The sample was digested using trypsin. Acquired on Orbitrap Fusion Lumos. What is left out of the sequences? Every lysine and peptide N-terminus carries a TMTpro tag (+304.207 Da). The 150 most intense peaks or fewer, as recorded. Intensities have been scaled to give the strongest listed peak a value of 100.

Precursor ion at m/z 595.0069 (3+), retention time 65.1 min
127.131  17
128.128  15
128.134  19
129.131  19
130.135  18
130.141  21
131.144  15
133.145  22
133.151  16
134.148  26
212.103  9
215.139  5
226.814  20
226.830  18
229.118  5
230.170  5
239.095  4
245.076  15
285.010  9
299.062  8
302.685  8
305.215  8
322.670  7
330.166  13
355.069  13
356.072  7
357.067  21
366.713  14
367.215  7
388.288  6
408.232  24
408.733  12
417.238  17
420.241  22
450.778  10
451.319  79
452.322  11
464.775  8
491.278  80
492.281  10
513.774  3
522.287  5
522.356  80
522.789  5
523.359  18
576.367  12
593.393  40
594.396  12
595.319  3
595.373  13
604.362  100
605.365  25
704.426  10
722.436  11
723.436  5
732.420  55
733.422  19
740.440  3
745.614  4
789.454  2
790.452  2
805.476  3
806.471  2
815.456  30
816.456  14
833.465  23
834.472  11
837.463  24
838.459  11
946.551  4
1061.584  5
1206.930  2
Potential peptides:
* N(+0.98)AIQTLDEAAK (confidence 99%)
Chemical formula: C65[13C]14H133N15[15N]4O26
Precursor mass error: -1.8 ppm
Matched intensity: 78%
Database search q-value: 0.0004
From protein: Glutamate dehydrogenase (Bd0717, Q6MPX2)
Order not shown by the fragments: none
Peak annotations: reporter ion (127.131); reporter ion (128.128); reporter ion (128.134); reporter ion (129.131); reporter ion (130.135); reporter ion (130.141); reporter ion (131.144); reporter ion (133.145); reporter ion (133.151); reporter ion (134.148); internal TL (215.139); internal LD (229.118); internal DE (245.076); intact tag (305.215); internal TLD (330.166); b1 (420.241); y1 (451.319); y1 isotope (452.322); b2 (491.278); b2 isotope (492.281); y2 (522.356); y2 isotope (523.359); a3 (576.367); y3 (593.393); y3 isotope (594.396); b3 (604.362); b3 isotope (605.365); y4-18 (704.426); y4 (722.436); y4 isotope (723.436); b4 (732.420); b4 isotope (733.422); a5 (805.476); b5-18 (815.456); b5-18 isotope (816.456); b5 (833.465); b5 isotope (834.472); y5 (837.463); y5 isotope (838.459); b6 (946.551); b7 (1061.584)